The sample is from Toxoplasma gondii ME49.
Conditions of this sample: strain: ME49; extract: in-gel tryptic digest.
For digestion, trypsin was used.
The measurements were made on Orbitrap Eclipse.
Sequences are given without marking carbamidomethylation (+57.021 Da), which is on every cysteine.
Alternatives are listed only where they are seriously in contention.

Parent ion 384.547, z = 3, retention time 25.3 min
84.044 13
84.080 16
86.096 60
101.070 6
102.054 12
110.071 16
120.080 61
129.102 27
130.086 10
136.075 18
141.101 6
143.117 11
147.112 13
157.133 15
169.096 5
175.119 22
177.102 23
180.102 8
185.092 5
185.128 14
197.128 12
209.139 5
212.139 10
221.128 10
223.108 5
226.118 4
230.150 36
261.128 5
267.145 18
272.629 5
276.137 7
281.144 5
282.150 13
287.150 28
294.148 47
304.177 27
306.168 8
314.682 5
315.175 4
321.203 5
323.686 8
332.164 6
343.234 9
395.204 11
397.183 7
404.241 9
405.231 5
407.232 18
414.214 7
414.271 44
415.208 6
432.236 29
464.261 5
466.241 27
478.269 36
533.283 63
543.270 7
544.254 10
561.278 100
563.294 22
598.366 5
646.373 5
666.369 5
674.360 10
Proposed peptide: FRQEIAIM(+15.99)K (99%)
Mods: oxidation on M8
Calculated mass: 1150.6169 Da
Share of listed intensity explained: 70%
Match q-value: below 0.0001
Protein match: Calcium-dependent protein kinase 1 (CDPK2A, S8F5F3)
Protein positions: 318-326
Organism: Toxoplasma gondii
Stretches of unproven order: F1-R2
Assignments: 147.112 [y1], 294.148 [y2], 407.232 [y3], 478.269 [y4], 304.177 [b2], 432.236 [b3], 561.278 [b4], 281.144 [b4²⁺], 674.360 [b5], 129.102 [y1-H2O], 130.086 [y1-NH3], 230.150 [y2-CH4SO], 276.137 [y2-H2O], 343.234 [y3-CH4SO], 414.271 [y4-CH4SO], 287.150 [b2-NH3], 415.208 [b3-NH3], 543.270 [b4-H2O], 544.254 [b4-NH3], 272.629 [b4-NH3²⁺], 404.241 [a3], 533.283 [a4], 157.133 [IA-CO internal], 185.128 [IA internal], 261.128 [IM(+15.99) internal], 332.164 [AIM(+15.99) internal], 84.044 [E-H2O immonium], 84.080 [K-NH3 immonium], 86.096 [L/I immonium], 101.070 [Q immonium], 102.054 [E immonium], 120.080 [F immonium]